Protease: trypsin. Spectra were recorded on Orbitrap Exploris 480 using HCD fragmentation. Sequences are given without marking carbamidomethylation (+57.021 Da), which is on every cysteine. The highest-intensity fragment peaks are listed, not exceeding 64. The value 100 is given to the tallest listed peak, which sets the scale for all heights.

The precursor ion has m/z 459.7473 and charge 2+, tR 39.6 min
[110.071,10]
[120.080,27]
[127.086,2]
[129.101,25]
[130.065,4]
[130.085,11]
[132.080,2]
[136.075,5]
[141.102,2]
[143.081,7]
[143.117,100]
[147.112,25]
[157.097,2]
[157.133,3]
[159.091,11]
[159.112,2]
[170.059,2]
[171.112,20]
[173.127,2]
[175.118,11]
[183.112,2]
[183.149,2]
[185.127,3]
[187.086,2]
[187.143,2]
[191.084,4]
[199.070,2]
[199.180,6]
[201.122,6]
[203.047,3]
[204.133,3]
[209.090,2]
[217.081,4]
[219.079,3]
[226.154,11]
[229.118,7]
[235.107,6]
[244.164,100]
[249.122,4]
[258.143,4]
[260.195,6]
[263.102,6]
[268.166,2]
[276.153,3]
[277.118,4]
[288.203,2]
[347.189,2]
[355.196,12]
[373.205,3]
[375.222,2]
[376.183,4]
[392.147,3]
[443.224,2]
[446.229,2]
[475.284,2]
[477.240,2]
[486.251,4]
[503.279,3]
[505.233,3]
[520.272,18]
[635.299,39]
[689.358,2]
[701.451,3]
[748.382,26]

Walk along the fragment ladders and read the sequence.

The precursor, m/z 459.7473 with charge state 2+, has neutral mass 917.480 Da.

Here is the y series, read from the C-terminus and starting from water plus a proton (19.018):
y1 147.112: +128.094 = K
y2 244.164: +97.052 = P
y3 373.205: +129.041 = E
y4 520.272: +147.067 = F
y5 635.299: +115.027 = D
y6 748.382: +113.083 = L/I
Gap between the last y ion and the whole peptide (MH+): 170.11 = a gap that fits A + V, or G + L/I (order open)

These steps get as far as <170.11>LDFEPK, leaving the gaps open. L stands for leucine or isoleucine, which have the same mass.

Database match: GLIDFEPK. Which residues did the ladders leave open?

170.11 Da is GL, whose residues add up to 170.106.
Whole peptide: calculated 917.486 Da, measured 917.480.

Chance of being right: 99%
Matched peaks: 120.08 is F immonium, 129.10 is y1-18, 130.09 is y1-17, 143.12 is a2, 147.11 is y1, 171.11 is b2, 201.12 is internal-ID-28, 226.15 is y2-18, 229.12 is internal-ID, 235.11 is internal-DF-28, 244.16 is y2, 249.12 is internal-FE-28, 263.10 is internal-DF, 277.12 is internal-FE, 355.20 is y3-18, 373.21 is y3, 376.18 is internal-IDF, 520.27 is y4, 635.30 is y5, 748.38 is y6